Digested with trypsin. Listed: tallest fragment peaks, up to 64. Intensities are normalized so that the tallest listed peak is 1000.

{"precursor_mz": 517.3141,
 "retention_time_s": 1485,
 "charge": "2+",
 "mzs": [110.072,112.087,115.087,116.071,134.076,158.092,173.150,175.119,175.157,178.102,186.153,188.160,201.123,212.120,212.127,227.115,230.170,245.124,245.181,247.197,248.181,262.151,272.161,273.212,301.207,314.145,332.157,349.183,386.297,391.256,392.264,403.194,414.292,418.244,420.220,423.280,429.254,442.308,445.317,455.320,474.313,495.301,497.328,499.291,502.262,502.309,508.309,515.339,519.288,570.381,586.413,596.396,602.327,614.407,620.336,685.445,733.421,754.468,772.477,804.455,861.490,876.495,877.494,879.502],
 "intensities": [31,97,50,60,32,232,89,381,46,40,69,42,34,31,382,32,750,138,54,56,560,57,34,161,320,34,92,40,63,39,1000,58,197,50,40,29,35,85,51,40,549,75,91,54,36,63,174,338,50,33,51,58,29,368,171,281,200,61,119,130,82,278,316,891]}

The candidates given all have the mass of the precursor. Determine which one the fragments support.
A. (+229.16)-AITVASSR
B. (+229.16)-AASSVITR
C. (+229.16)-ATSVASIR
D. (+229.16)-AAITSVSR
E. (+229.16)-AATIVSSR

Which one? A, (+229.16)-AITVASSR. Count the b and y ions that match: 13 for A, 3 for B, 3 for C, 5 for D and 7 for E.

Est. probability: 99%
Fragment annotation: 112.087 Imm-R-NH3, 158.092 y1-NH3, 175.119 y1, 230.170 tag ion, 245.124 y2-NH3, 262.151 y2, 272.161 internal TVA, 273.212 a1, 301.207 b1, 332.157 y3-NH3, 349.183 y3, 386.297 a2, 403.194 y4-NH3, 414.292 b2, 420.220 y4, 497.328 b3-H2O, 502.262 y5-NH3, 508.309 precursor-H2O(2+), 515.339 b3, 519.288 y5, 586.413 a4, 596.396 b4-H2O, 602.327 y6-H2O, 614.407 b4, 620.336 y6, 685.445 b5, 733.421 y7, 754.468 b6-H2O, 772.477 b6